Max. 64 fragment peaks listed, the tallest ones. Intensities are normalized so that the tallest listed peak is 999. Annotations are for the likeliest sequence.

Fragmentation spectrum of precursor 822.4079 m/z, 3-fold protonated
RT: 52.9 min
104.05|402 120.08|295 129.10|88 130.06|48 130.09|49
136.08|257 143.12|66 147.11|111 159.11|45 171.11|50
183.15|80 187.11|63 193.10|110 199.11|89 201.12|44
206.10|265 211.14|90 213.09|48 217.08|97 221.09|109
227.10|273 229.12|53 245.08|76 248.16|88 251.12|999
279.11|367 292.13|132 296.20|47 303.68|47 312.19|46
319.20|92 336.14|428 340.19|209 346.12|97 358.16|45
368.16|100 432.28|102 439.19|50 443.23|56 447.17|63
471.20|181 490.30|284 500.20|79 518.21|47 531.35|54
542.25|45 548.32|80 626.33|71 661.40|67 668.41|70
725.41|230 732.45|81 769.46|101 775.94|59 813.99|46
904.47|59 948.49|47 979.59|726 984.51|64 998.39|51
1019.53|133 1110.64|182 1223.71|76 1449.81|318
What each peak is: {"104.05": "imm M", "120.08": "imm F", "129.10": "y1-H2O+", "130.09": "y1-NH3+", "136.08": "imm Y", "147.11": "y1+", "171.11": "int(TP-CO)", "183.15": "int(PL-CO)", "193.10": "int(GY-CO)", "199.11": "int(TP)", "211.14": "int(PL)", "217.08": "int(TD)", "221.09": "int(GY)", "227.10": "int(PE)", "245.08": "int(DE)", "248.16": "y2+", "251.12": "a2+", "279.11": "b2+", "292.13": "int(GYA)", "312.19": "int(PLT)", "319.20": "y3+", "336.14": "b3+", "340.19": "int(PEL)", "346.12": "int(TDE)", "368.16": "int(FGY)", "432.28": "y4+", "439.19": "int(FGYA)", "443.23": "int(MPLT)", "447.17": "int(TDET)", "490.30": "y9++", "531.35": "y5+", "548.32": "int(PLTHV)", "661.40": "int(PLTHVL)", "668.41": "y6+", "725.41": "y13++", "769.46": "y7+", "775.94": "y14++", "948.49": "y17++", "979.59": "y9+", "998.39": "b9-H2O+", "1110.64": "y10+", "1223.71": "y11+", "1449.81": "y13+"}
Best hit: MFGYATDETPELMPLTHVLATK
Est. probability: 0.99
Modified residues: none
Chemical formula: C111H173N25O34S2
Calculated mass: 2464.2018 Da
Matched intensity: 82%
Cleavages seen: 15 of 21
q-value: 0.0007
Precursor neutral mass: 2464.202 Da
Order not shown by the fragments: M1-F2, Y4-A5, T6-E8, P10-E11, P14-L15

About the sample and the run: The sample was prepared from Arabidopsis thaliana. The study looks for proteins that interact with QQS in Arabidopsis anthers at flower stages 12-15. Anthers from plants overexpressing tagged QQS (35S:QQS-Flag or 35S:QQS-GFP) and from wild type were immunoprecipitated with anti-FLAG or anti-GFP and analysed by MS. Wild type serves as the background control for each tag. The sample: material: anthers; time: flower stage 12-15; genotype: QQS overexpression (35S:QQS-Flag); extract: anti-FLAG immunoprecipitation. Proteins were digested with trypsin. Tandem mass spectra were obtained on LTQ by means of HCD fragmentation.